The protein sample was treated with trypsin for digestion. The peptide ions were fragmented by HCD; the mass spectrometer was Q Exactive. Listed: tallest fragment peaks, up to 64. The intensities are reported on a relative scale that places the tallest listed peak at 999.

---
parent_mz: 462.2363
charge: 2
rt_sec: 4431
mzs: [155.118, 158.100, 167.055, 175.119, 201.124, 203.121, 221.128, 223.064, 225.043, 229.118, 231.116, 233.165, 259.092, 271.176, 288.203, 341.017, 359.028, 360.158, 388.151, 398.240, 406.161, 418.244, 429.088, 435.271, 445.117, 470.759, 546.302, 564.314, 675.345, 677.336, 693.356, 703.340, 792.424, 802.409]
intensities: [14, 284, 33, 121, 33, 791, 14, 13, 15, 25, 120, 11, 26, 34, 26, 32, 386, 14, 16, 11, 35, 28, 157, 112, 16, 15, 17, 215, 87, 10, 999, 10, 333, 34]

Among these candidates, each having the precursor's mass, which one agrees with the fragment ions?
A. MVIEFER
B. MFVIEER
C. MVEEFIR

C, MVEEFIR. How many b and y ions does each candidate match? 4 for A, 2 for B and 8 for C.

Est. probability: 99%
Assignments:
y1: 175.119
int. VE-CO: 201.124
a2: 203.121
int. VE: 229.118
b2: 231.116
int. EE: 259.092
y2-NH3: 271.176
y2: 288.203
b3: 360.158
int. EEF-H2O: 388.151
int. EEF: 406.161
y3-NH3: 418.244
y3: 435.271
y4-H2O: 546.302
y4: 564.314
y5-H2O: 675.345
y5: 693.356
y6: 792.424